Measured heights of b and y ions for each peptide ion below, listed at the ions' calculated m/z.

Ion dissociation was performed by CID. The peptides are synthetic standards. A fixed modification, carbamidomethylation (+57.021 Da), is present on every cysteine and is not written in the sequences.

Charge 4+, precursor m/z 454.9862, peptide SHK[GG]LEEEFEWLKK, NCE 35
130.1021 (40) (y3^3); 147.1128 (120) (y1); 194.6496 (70) (y3^2);
225.0982 (410) (b2); 234.1217 (100) (b3^2); 235.1428 (40) (y5^3);
237.1258 (10) (b5^3); 275.2078 (120) (y2); 280.1400 (60) (b6^3);
284.1656 (20) (y6^3); 287.6892 (430) (y4^2); 290.6637 (420) (b4^2);
323.1542 (110) (b7^3); 327.1798 (30) (y7^3); 352.2105 (130) (y5^2);
355.1850 (270) (b5^2); 370.1940 (70) (y8^3); 372.1770 (40) (b8^3);
388.2918 (240) (y3); 413.2082 (100) (y9^3); 415.1912 (40) (b9^3);
419.7063 (230) (b6^2); 425.7447 (490) (y6^2); 467.2361 (110) (b3);
477.2176 (30) (b10^3); 484.2276 (230) (b7^2); 490.2660 (559) (y7^2);
514.9123 (70) (b11^3); 531.6155 (999) (y11^3); 554.7873 (999) (y8^2);
557.6106 (60) (b12^3); 557.7618 (330) (b8^2); 574.3712 (440) (y4);
577.3018 (240) (y12^3); 580.3202 (340) (b4); 619.3086 (939) (y9^2);
622.2831 (210) (b9^2); 675.8506 (170) (y10^2); 703.4138 (100) (y5);
709.3628 (80) (b5); 715.3228 (80) (b10^2); 771.8648 (60) (b11^2);
835.9123 (10) (b12^2); 838.4053 (20) (b6); 850.4822 (60) (y6);
967.4479 (20) (b7); 979.5247 (10) (y7)

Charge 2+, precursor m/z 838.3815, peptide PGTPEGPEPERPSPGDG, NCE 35
256.1292 (30) (b3); 345.1405 (90) (y4); 482.2245 (100) (b5);
520.7358 (60) (y10^2); 529.2253 (70) (y6); 539.2460 (20) (b6);
574.2725 (10) (b11^2); 597.7729 (100) (y12^2); 636.2988 (10) (b7);
662.2942 (20) (y13^2); 666.3149 (70) (b13^2); 685.3264 (120) (y7);
710.8206 (999) (y14^2); 714.8413 (110) (b14^2); 743.3521 (80) (b15^2);
761.3444 (210) (y15^2); 765.3414 (180) (b8); 789.8552 (100) (y16^2);
800.8655 (929) (b16^2); 814.3690 (40) (y8); 911.4218 (430) (y9);
991.4367 (40) (b10); 1040.4644 (20) (y10); 1137.5171 (200) (y11);
1147.5378 (120) (b11); 1194.5386 (410) (y12); 1323.5812 (30) (y13);
1331.6227 (60) (b13); 1420.6339 (160) (y14)

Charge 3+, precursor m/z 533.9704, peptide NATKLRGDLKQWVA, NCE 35
186.0873 (51) (b2); 189.1234 (25) (y2); 287.1350 (38) (b3);
316.1818 (25) (y5^2); 371.2219 (25) (b7^2); 375.2027 (25) (y3);
415.2299 (13) (b4); 428.7354 (139) (b8^2); 430.2372 (25) (y7^2);
485.2774 (76) (b9^2); 503.2613 (88) (y4); 528.3140 (88) (b5);
549.3250 (215) (b10^2); 593.3406 (177) (y10^2); 613.3542 (266) (b11^2);
631.3562 (25) (y5); 657.3881 (202) (y11^2); 684.4152 (76) (b6);
706.3939 (291) (b12^2); 707.9119 (999) (y12^2); 741.4366 (38) (b7);
743.4304 (88) (y13^2); 744.4403 (76) (y6); 755.9281 (190) (b13^2);
856.4636 (13) (b8); 969.5476 (25) (b9)

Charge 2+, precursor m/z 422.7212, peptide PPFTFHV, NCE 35
195.1128 (30) (b2); 255.1452 (50) (y2); 325.6685 (20) (y5^2);
342.1812 (60) (b3); 364.1818 (999) (b6^2); 374.1949 (569) (y6^2);
402.2136 (30) (y3); 503.2613 (60) (y4); 590.2973 (270) (b5);
650.3297 (90) (y5); 727.3562 (190) (b6); 747.3824 (260) (y6)

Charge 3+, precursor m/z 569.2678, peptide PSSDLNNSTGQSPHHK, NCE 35
185.0921 (47) (b2); 259.6453 (12) (y4^2); 272.1241 (24) (b3);
284.1717 (94) (y2); 303.1613 (35) (y5^2); 387.1510 (141) (b4);
395.7014 (59) (y7^2); 421.2306 (35) (y3); 446.2252 (47) (y8^2);
489.7412 (71) (y9^2); 500.2351 (118) (b5); 518.2834 (165) (y4);
546.7627 (71) (y10^2); 603.7842 (118) (y11^2); 605.3154 (129) (y5);
614.2780 (71) (b6); 660.3262 (153) (y12^2); 711.8159 (176) (b14^2);
717.8397 (106) (y13^2); 728.3210 (47) (b7); 733.3740 (71) (y6);
761.3557 (999) (y14^2); 780.3453 (317) (b15^2); 790.3954 (306) (y7);
804.8717 (694) (y15^2); 891.4431 (153) (y8); 916.4007 (24) (b9);
978.4752 (24) (y9); 1188.5127 (24) (b12)

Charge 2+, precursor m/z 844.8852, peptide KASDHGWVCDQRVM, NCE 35
402.1983 (250) (b4); 405.2278 (30) (y3); 521.2322 (30) (b9^2);
533.2864 (999) (y4); 539.2573 (90) (b5); 578.7457 (30) (b10^2);
596.2787 (40) (b6); 644.2897 (80) (y10^2); 648.3134 (50) (y5);
701.8032 (20) (y11^2); 720.8255 (170) (b12^2); 745.3192 (150) (y12^2);
770.3597 (270) (b13^2); 780.8378 (340) (y13^2); 782.3580 (120) (b7);
808.3440 (240) (y6); 881.4265 (130) (b8); 907.4124 (220) (y7);
1041.4570 (40) (b9); 1093.4917 (120) (y8); 1150.5132 (330) (y9);
1156.4840 (849) (b10); 1284.5426 (30) (b11); 1287.5721 (629) (y10);
1402.5991 (20) (y11); 1489.6311 (20) (y12)

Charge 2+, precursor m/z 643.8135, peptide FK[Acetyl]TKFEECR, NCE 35
318.1812 (330) (b2); 335.1496 (340) (y2); 370.6552 (10) (y5^2);
419.2289 (240) (b3); 434.7027 (20) (y6^2); 464.1922 (190) (y3);
485.2266 (130) (y7^2); 547.3239 (40) (b4); 556.7577 (30) (b8^2);
570.2793 (290) (y8^2); 593.2348 (250) (y4); 694.3923 (100) (b5);
740.3032 (629) (y5); 823.4349 (120) (b6); 868.3982 (350) (y6);
952.4775 (270) (b7); 969.4459 (999) (y7); 1112.5081 (40) (b8);
1139.5514 (30) (y8)

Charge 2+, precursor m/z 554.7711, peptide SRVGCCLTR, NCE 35
175.1190 (130) (y1); 244.1404 (240) (b2); 276.1666 (60) (y2);
280.6341 (10) (b5^2); 343.2088 (30) (b3); 355.1596 (40) (y5^2);
360.6494 (20) (b6^2); 383.6704 (20) (y6^2); 389.2507 (60) (y3);
400.2303 (40) (b4); 417.1915 (30) (b7^2); 433.2046 (170) (y7^2);
467.7153 (100) (b8^2); 511.2551 (100) (y8^2); 549.2814 (80) (y4);
560.2609 (30) (b5); 709.3120 (120) (y5); 720.2916 (130) (b6);
766.3334 (619) (y6); 833.3757 (210) (b7); 865.4019 (999) (y7);
934.4233 (270) (b8)